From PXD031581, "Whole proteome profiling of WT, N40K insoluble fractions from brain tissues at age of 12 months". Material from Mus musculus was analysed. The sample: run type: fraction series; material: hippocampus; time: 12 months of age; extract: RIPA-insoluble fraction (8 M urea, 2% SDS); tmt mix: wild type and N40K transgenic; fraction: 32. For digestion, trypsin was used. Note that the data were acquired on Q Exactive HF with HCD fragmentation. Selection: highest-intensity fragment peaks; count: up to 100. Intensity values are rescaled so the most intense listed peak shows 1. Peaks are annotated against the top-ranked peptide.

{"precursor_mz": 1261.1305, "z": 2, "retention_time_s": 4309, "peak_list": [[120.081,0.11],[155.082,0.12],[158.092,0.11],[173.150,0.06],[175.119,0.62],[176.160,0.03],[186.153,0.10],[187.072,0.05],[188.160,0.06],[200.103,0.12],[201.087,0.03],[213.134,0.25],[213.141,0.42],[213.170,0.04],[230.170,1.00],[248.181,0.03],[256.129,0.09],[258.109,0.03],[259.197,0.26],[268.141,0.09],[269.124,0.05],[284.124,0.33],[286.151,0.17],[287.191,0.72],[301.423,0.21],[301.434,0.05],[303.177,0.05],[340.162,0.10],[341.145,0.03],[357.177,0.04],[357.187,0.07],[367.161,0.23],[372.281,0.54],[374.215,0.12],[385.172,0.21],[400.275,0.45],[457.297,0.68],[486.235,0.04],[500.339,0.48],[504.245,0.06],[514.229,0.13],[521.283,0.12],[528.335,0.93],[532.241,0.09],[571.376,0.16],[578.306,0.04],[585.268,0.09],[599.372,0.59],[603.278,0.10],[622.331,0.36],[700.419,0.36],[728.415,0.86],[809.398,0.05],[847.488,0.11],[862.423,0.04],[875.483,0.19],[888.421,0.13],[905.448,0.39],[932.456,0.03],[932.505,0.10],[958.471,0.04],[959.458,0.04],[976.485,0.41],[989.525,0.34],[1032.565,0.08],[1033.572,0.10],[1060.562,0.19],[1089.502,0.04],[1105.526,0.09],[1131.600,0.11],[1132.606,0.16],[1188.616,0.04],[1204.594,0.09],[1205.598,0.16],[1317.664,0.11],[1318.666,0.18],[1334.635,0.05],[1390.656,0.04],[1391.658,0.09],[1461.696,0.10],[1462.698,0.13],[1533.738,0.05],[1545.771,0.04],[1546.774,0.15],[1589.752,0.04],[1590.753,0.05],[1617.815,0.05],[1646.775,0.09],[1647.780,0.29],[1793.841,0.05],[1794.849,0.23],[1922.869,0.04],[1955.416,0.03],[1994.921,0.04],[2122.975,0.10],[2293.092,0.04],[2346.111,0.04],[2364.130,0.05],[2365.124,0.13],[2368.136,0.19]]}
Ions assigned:
175.119 y1 +R
303.177 y2 +Q
374.215 y3 +A
521.283 y4 +F
622.331 y5 +T
905.448 y8 +PGE
976.485 y9 +A
1105.526 y10 +E
1204.594 y11 +V
1390.656 y13 +GE
1461.696 y14 +A
1589.752 y16 +GA
1646.775 y17 +G
1793.841 y18 +F
287.191 b1 +[TMT6plex]-G
400.275 b2 +L
457.297 b3 +G
528.335 b4 +A
599.372 b5 +A
728.415 b6 +E
875.483 b7 +F
932.505 b8 +G
989.525 b9 +G
1060.562 b10 +A
1131.600 b11 +A
1188.616 b12 +G
1317.664 b13 +E
1545.771 b15 +VE
158.092 y1-NH3
286.151 y2-NH3
357.187 y3-NH3
888.421 y8-NH3
958.471 y9-H2O
959.458 y9-NH3
259.197 a1
372.281 a2
500.339 a4
571.376 a5
700.419 a6
847.488 a7
1032.565 a10
155.082 int. PG
187.072 int. GE
200.103 int. AQ
201.087 int. AE
258.109 int. AGE
284.124 int. PGE
357.177 int. AGEV
385.172 int. PGET
532.241 int. PGETF
603.278 int. PGETFA
120.081 imm. F
230.170 whole tag
1033.572 a10 M+1
1462.698 y14 M+1
1590.753 y16 M+1
Leading candidate: [TMT6plex]-GLGAAEFGGAAGEVEAPGETFAQR (99%)
Modifications: a TMT 6/10/11-plex tag on the N-terminus | Chemical formula: C107[13C]4H170N29[15N]O37 | Calculated monoisotopic mass: 2520.2448 Da | Mass error: +0.7 ppm | Backbone bonds with an ion: 21 of 23 | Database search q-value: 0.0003 | Species: Mus musculus | Precursor neutral mass: 2520.246 Da